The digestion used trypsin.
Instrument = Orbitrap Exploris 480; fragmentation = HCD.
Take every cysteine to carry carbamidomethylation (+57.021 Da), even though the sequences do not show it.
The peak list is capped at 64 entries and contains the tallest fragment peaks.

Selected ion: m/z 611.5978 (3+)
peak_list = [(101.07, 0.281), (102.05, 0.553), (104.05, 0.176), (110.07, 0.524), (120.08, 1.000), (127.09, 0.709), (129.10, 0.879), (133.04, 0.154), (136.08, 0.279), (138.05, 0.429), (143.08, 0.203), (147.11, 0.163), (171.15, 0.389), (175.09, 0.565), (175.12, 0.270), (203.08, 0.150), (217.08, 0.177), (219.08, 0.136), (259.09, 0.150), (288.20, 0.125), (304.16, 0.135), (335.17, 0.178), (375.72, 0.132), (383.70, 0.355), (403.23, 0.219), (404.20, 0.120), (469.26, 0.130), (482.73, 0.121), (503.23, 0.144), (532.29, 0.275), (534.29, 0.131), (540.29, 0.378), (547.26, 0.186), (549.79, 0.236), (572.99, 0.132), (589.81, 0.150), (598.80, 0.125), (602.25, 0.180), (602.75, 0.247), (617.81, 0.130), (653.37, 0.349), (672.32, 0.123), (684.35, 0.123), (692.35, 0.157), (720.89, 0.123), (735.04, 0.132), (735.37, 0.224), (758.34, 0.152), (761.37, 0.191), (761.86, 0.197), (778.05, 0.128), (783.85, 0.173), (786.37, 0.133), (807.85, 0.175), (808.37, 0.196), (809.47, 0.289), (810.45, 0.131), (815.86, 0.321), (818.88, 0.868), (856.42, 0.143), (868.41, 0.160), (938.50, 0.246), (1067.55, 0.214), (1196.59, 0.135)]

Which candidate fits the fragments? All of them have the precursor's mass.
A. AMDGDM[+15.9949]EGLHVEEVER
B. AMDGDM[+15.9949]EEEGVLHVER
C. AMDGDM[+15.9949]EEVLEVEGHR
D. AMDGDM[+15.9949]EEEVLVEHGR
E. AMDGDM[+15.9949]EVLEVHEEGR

Answer: B, AMDGDM[+15.9949]EEEGVLHVER. Matched b and y ions stand at 11 for A, 15 for B, 10 for C, 11 for D and 9 for E.

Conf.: 99%
Marked peaks: 102.05: Imm-E; 104.05: Imm-M; 110.07: Imm-H; 175.09: a2; 175.12: y1; 203.08: b2; 304.16: y2; 403.23: y3; 534.29: y9^2; 540.29: y4; 598.80: y10^2; 653.37: y5; 672.32: y11^2; 758.34: y13^2; 783.85: y14-CH4SO^2; 809.47: y7; 815.86: y14^2; 938.50: y8; 1067.55: y9; 1196.59: y10